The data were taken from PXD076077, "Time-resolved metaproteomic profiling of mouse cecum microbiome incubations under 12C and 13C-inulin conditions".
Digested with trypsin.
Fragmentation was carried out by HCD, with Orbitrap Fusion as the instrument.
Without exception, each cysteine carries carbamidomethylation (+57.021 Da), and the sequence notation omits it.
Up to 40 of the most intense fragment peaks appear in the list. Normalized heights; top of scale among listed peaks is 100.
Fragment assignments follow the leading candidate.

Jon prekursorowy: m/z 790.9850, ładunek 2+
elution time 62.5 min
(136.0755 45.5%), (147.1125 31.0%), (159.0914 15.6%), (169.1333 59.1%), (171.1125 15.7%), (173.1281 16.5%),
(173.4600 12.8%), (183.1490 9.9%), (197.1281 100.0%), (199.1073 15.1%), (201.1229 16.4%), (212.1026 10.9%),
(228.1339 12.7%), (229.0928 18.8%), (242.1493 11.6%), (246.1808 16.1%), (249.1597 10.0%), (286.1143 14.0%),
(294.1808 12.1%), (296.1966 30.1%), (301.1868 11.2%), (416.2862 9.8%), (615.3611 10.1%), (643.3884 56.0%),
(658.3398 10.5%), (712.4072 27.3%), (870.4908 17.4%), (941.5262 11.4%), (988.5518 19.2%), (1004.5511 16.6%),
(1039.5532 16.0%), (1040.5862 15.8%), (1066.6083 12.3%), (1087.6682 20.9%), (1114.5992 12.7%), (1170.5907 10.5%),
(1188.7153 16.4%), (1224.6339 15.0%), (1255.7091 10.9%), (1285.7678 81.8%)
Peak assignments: 147.1125 [y1], 246.1808 [y2], 416.2862 [y4], 1087.6682 [y11], 1188.7153 [y12], 1285.7678 [y13], 643.3884 [y13 2+], 197.1281 [b2], 296.1966 [b3], 1066.6083 [b11], 169.1333 [a2], 171.1125 [int(VA)], 199.1073 [int(PT)]
Ranking:
#1 VPVPTGSTTLLVAVVK (prob. 0.99)
Modifications: none
Theoretical neutral mass: 1579.9549 Da
Precursor mass error: +0.3 ppm
Bonds covered: 8 of 15
Probably co-isolated: NNGAGYFLEHLAFK/2 at m/z 790.90, with 229.0928 [b2], 286.1143 [b3], 294.1808 [y2], 615.3611 [y5], 1004.5511 [y8], 1224.6339 [y10]